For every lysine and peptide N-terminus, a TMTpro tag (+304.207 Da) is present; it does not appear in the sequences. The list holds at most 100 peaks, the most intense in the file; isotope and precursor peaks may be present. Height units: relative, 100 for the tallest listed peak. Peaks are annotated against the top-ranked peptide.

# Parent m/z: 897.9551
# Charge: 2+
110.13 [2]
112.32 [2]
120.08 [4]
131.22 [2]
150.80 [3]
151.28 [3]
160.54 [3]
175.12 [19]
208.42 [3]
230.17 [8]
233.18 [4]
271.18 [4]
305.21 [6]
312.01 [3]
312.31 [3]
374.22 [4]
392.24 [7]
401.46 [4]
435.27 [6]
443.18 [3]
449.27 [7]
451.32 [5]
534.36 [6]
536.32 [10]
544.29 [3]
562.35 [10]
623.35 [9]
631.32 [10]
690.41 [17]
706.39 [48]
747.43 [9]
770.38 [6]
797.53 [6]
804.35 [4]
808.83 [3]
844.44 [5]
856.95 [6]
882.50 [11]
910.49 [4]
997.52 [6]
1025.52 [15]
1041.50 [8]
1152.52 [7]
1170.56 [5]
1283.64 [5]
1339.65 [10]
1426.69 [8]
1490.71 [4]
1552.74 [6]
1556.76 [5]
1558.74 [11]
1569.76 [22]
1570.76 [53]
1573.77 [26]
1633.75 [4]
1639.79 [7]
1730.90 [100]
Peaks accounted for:
175.12	y1
435.27	y3
536.32	y4
623.35	y5
770.38	y6
392.24	b1
449.27	b2
562.35	b3
690.41	b4
747.43	b5
910.49	b6
1025.52	b7
271.18	y2-NH3
706.39	y6-CH4SO
1041.50	y9-CH4SO
1339.65	y12-CH4SO
534.36	a3
882.50	a6
997.52	a7
120.08	immonium F
305.21	intact tag
Interpretation: SGLQGYDM(ox)STFIR, confident, 99%
Modifications: oxidation on M8 | Elemental formula: C72[13C]7H124N18[15N]2O25S | Matched intensity: 39% | Source protein: Phosphatidylinositol-binding clathrin assembly protein (Picalm, Q7M6Y3) | Residues: 113-125 | Taxon: Mus musculus

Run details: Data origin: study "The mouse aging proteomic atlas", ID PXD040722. Species of origin: Mus musculus. Sample details: strain: C57BL/6J; genotype: wild type; mixed in run: ages 6, 15, 24 and 30 months. Enzyme used for proteolysis: trypsin. MS/MS acquired on Orbitrap Fusion Lumos.